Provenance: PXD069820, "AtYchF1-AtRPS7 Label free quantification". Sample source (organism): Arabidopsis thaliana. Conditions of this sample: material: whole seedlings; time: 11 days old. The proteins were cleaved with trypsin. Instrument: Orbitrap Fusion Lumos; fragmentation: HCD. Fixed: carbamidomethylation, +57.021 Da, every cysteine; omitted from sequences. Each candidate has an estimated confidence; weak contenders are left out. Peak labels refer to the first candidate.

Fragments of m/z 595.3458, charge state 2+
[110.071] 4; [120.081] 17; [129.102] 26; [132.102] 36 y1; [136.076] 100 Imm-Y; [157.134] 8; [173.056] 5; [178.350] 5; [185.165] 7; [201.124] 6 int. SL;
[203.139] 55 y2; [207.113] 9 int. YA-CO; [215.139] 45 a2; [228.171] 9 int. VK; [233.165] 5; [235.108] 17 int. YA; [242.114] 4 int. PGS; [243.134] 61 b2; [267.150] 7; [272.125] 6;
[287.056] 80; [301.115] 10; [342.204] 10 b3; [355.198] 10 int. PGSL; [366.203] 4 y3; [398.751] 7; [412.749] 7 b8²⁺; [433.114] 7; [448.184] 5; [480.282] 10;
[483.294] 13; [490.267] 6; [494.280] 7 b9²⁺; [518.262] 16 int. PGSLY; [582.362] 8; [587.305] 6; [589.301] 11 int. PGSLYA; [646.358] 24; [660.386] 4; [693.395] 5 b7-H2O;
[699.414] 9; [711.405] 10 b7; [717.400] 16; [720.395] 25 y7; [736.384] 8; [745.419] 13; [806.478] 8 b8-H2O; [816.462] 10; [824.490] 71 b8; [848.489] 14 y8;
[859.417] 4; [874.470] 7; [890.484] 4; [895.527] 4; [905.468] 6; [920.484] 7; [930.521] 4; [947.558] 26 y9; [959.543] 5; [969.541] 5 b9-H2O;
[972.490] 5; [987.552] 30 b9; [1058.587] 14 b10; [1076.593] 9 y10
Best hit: LEVKPGSLYAL, 99%
Molecular formula: C56H92N12O16; Mass error: +1.4 ppm; Intensity explained: 63%; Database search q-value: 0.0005; Order not fixed by the main ion series: P5-S7